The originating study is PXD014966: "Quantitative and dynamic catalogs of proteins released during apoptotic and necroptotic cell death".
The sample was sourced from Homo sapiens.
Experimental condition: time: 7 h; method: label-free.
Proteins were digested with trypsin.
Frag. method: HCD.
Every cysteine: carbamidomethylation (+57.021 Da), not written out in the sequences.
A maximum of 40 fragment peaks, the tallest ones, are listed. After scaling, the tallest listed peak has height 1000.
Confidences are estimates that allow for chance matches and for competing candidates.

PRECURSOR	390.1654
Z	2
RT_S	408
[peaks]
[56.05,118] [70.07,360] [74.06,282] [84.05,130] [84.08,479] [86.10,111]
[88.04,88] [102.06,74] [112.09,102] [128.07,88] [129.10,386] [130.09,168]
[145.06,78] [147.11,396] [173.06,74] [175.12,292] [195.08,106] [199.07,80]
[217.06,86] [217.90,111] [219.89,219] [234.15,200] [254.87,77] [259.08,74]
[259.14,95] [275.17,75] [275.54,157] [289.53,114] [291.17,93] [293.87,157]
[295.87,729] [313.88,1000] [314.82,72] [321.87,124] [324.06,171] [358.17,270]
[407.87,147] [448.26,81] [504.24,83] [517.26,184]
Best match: M(ox)DPEGSK
Match confidence: 0.98
Not ruled out: nothing close
Molecular formula: C30H50N8O14S | Monoisotopic mass: 778.3167 Da | Precursor mass error: -0.6 ppm | Matched intensity: 39% | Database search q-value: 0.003 | Protein match: Glyoxalase domain-containing protein 4 (GLOD4, Q9HC38) | Location: 282-288 | Order not fixed by the main ion series: M1-D2, P3-E4
Matched peaks: 70.07 Imm-P; 84.05 Imm-E-H2O; 84.08 Imm-K-NH3; 88.04 Imm-D; 102.06 Imm-E; 129.10 y1-H2O; 130.09 y1-NH3; 147.11 y1; 199.07 b2-CH4SO; 234.15 y2; 259.14 y5 2+; 291.17 y3; 358.17 p-CH4SO 2+; 517.26 y5